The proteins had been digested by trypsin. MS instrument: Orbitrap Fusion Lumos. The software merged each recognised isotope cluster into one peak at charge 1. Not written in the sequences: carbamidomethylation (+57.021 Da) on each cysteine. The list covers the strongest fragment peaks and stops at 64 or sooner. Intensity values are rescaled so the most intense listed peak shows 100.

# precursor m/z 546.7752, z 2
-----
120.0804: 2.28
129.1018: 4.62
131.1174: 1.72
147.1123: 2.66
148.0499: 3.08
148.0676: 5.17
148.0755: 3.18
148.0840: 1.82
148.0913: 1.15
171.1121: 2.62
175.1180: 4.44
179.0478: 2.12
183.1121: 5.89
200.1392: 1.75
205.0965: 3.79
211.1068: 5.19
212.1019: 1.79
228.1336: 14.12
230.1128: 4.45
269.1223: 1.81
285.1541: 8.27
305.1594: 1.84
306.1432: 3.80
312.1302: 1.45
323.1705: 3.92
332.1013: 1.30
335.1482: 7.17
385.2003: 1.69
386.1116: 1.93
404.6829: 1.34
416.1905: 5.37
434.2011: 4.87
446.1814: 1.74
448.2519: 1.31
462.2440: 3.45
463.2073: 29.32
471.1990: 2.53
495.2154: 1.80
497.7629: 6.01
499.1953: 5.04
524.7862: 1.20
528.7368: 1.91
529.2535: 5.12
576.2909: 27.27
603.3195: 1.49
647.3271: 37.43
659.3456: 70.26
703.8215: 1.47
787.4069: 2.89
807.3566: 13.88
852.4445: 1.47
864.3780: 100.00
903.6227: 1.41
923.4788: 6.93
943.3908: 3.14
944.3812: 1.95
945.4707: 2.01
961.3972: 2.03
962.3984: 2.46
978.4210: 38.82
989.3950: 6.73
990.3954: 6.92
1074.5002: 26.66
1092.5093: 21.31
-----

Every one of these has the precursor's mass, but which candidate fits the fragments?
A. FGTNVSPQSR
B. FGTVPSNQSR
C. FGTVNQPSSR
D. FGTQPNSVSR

Final answer: D, FGTQPNSVSR. Tally of matched b and y ions: 5 for A, 5 for B, 6 for C and 8 for D.

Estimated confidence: 99%
Fragment ions:
120.0804	immonium F
175.1180	y1
205.0965	b2
306.1432	b3
385.2003	y7-H2O 2+
416.1905	b4-H2O
434.2011	b4
448.2519	y4
659.3456	y6
787.4069	y7
945.4707	y9